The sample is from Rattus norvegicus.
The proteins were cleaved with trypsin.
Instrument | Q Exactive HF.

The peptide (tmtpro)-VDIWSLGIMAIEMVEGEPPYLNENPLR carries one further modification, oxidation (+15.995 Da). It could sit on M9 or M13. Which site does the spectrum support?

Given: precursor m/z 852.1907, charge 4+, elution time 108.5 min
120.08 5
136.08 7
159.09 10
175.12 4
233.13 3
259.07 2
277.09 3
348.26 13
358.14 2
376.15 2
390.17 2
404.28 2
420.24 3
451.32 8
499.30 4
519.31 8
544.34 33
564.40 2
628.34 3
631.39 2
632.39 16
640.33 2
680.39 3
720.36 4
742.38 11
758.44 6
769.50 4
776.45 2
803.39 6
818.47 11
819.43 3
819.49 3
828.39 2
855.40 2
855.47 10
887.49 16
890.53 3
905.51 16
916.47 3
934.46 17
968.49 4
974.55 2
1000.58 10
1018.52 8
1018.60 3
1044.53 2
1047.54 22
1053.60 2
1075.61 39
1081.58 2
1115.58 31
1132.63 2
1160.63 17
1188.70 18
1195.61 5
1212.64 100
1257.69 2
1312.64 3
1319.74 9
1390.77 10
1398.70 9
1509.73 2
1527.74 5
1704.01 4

The modification is assigned to M13: (tmtpro)-VDIWSLGIMAIEM(ox)VEGEPPYLNENPLR. ion(s): b9 at 1319.74 and b10 at 1390.77 | fits: M13 | does not fit: M9.

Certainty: 99%
Interpreted peaks: 136.08 -> immonium Y, 159.09 -> immonium W, 175.12 -> y1, 259.07 -> internal EM(ox)-H2O, 277.09 -> internal EM(ox), 358.14 -> internal EM(ox)V-H2O, 376.15 -> internal EM(ox)V, 390.17 -> internal IEM(ox), 404.28 -> b1, 499.30 -> y4, 519.31 -> b2, 628.34 -> y5, 632.39 -> b3, 742.38 -> y6, 818.47 -> b4, 855.47 -> y7, 887.49 -> b5-H2O, 905.51 -> b5, 1000.58 -> b6-H2O, 1018.52 -> y8, 1018.60 -> b6, 1075.61 -> b7, 1115.58 -> y9, 1188.70 -> b8, 1195.61 -> y10-NH3, 1212.64 -> y10, 1319.74 -> b9, 1390.77 -> b10, 1398.70 -> y12, 1509.73 -> y13-H2O, 1527.74 -> y13